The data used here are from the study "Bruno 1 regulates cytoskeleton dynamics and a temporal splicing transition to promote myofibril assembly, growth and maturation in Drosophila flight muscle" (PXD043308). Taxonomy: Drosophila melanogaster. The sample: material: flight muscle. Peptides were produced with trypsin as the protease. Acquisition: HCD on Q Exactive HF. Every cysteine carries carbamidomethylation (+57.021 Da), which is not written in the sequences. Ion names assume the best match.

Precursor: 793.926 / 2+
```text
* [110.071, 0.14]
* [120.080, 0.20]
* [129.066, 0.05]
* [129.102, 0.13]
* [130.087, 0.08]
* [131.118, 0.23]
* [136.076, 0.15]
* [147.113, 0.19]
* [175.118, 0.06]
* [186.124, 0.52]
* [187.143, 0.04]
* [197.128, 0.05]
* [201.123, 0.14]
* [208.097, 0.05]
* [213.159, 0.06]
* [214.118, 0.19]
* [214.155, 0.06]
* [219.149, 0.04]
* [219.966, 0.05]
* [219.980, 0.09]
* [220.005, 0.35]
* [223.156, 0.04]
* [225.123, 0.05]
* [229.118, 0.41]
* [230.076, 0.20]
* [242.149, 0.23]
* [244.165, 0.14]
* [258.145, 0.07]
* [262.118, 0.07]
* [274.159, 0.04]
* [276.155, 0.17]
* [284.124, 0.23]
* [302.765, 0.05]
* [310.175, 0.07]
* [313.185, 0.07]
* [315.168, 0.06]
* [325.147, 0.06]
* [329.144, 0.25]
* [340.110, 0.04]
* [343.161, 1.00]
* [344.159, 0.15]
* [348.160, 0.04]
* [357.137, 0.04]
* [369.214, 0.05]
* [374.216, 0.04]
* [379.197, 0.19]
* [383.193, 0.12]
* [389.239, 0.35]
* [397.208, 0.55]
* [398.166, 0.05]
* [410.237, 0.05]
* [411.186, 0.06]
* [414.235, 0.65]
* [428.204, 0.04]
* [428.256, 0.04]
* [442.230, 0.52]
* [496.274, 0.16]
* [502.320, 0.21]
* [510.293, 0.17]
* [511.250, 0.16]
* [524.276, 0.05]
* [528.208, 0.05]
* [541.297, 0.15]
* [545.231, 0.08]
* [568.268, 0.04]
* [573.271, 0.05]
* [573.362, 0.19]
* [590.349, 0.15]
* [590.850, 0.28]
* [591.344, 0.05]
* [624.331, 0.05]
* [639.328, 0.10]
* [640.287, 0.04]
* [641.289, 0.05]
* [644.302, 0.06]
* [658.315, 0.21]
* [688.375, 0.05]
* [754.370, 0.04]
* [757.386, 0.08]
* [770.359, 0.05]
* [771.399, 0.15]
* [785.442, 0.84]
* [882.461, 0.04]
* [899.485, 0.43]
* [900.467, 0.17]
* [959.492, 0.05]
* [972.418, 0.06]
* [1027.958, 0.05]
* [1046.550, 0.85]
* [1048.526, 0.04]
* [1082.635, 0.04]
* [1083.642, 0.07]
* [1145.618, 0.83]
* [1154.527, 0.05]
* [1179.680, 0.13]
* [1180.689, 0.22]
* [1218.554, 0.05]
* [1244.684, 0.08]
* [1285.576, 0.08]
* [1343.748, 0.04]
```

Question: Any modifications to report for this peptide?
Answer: No, none.

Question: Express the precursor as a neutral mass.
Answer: 1585.837 Da = 2 × (m/z − 1.00728).

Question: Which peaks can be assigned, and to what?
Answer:
147.113 y1 +K
276.155 y2 +E
389.239 y3 +I
502.320 y4 +I
573.362 y5 +A
785.442 y7 +PD
899.485 y8 +N
1046.550 y9 +F
1145.618 y10 +V
1244.684 y11 +V
229.118 b2 +LD
343.161 b3 +N
442.230 b4 +V
541.297 b5 +V
129.102 y1-H2O
130.087 y1-NH3
258.145 y2-H2O
882.461 y8-NH3
325.147 b3-H2O
524.276 b5-NH3
201.123 a2
315.168 a3
414.235 a4
186.124 internal NV-CO
214.118 internal NV
230.076 internal DN
262.118 internal FN
284.124 internal PDA
313.185 internal NVV
329.144 internal DNV
397.208 internal PDAI
398.166 internal NPDA
510.293 internal PDAII
120.080 imm. F

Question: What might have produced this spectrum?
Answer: LDNVVFNPDAIIEK (0.99)

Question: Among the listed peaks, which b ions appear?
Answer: b2, b3, b4 and b5.

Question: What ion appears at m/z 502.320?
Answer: Peak at m/z 502.320, assigned y4: the last 4 residues (IIEK), charge 1+.